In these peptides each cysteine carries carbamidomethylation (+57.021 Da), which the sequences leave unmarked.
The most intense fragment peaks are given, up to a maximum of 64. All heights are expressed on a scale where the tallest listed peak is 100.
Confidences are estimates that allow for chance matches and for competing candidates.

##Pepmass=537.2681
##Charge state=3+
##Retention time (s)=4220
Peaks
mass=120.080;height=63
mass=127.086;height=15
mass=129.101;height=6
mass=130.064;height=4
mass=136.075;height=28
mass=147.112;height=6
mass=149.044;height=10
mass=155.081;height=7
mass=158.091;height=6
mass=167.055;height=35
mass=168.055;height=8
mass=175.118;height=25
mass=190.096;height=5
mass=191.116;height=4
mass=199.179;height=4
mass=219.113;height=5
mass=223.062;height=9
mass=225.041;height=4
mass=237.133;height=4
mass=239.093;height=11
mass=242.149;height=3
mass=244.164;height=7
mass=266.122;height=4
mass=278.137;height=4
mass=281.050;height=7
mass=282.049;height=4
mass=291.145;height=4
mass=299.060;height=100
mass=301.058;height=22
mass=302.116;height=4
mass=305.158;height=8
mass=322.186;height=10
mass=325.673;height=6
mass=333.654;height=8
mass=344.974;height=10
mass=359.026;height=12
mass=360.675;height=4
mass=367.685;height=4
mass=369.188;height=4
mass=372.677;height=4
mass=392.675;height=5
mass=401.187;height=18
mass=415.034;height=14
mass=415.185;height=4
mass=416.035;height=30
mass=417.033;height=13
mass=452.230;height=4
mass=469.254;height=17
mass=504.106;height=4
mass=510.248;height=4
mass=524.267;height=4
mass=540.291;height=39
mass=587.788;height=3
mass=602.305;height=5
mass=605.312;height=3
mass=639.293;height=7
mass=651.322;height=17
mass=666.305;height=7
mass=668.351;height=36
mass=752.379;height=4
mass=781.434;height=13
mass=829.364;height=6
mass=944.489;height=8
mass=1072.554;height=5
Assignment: GPM(ox)VHQYLQAFFR, confident, 99%
Calculated monoisotopic mass: 1608.7871 Da | Precursor error: -2.9 ppm | Intensity explained: 50% | Bonds covered: 11 of 12 | Protein: Iron-sulfur cluster carrier protein (mrp, A0A0K2GD16) | Protein's organism: Nitrospira moscoviensis
Peak assignments:
175.118 → y1
322.186 → y2
469.254 → y3
540.291 → y4
668.351 → y5
781.434 → y6
944.489 → y7
1072.554 → y8
605.312 → y9 2+
155.081 → b2
302.116 → b3
401.187 → b4
666.305 → b6
333.654 → b6 2+
829.364 → b7
415.185 → b7 2+
158.091 → y1-NH3
305.158 → y2-NH3
452.230 → y3-NH3
651.322 → y5-NH3
602.305 → b6-CH4SO
127.086 → a2
191.116 → int AF-CO
219.113 → int AF
237.133 → int VH
242.149 → int LQ
266.122 → int HQ
120.080 → imm F
136.075 → imm Y

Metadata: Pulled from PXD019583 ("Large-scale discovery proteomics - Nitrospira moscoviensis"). Biological source: Nitrospira moscoviensis. Conditions of this sample: run type: fraction series; strain: M-1; genome: NZ_CP011801.1; material: cells; medium: NOB mineral salts medium with nitrite; setting: membrane bioreactor, steady state; extract: soluble protein fraction, high pH reversed-phase fractionated; fraction: high pH fraction 8. Digestion of the proteins employed trypsin. Instrument: Q Exactive.